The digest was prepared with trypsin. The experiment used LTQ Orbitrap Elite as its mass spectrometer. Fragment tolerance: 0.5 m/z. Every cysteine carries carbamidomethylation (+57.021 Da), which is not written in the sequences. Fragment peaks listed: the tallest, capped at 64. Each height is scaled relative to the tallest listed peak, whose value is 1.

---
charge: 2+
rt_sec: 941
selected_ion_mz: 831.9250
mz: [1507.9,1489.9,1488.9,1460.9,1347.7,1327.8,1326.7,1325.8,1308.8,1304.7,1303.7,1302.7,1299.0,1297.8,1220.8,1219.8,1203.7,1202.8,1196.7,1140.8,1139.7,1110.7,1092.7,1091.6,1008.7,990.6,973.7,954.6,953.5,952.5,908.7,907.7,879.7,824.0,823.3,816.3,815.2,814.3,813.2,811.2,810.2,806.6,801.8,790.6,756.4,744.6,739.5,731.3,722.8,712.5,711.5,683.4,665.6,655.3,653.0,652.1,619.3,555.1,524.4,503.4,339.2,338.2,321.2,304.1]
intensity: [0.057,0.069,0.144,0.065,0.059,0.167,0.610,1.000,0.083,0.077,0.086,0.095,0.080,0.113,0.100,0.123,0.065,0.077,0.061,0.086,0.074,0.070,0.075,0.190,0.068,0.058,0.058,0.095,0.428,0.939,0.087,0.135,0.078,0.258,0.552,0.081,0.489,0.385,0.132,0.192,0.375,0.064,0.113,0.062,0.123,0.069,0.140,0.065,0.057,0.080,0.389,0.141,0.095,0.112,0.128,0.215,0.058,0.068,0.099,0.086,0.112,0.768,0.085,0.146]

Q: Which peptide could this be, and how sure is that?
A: GQLQQRPVTMGEYR (99%)

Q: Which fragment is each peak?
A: {"321.2": "y2-NH3", "338.2": "y2", "524.4": "y4", "655.3": "y5", "711.5": "b6", "712.5": "b6 isotope", "739.5": "y12 2+ or y6-NH3", "756.4": "y6", "790.6": "b7-H2O", "823.3": "precursor-H2O 2+", "879.7": "a8", "907.7": "b8", "908.7": "b8 isotope", "952.5": "y8", "953.5": "y8 isotope", "990.6": "b9-H2O", "1008.7": "b9", "1091.6": "y9-NH3", "1092.7": "y9-NH3 isotope", "1139.7": "b10", "1196.7": "b11", "1219.8": "y10-NH3", "1220.8": "y10-NH3 isotope", "1297.8": "a12", "1308.8": "b12-NH3", "1325.8": "b12", "1326.7": "b12 isotope", "1347.7": "y11-NH3", "1488.9": "b13", "1489.9": "b13 isotope"}

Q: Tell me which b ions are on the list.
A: b6, b8, b9, b10, b11, b12 and b13.

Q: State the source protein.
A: Large ribosomal subunit protein mL43 (Tb04.3I12.430, Q583E5), residues 207 to 220.

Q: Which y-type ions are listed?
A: y2, y4, y5, y6 and y8.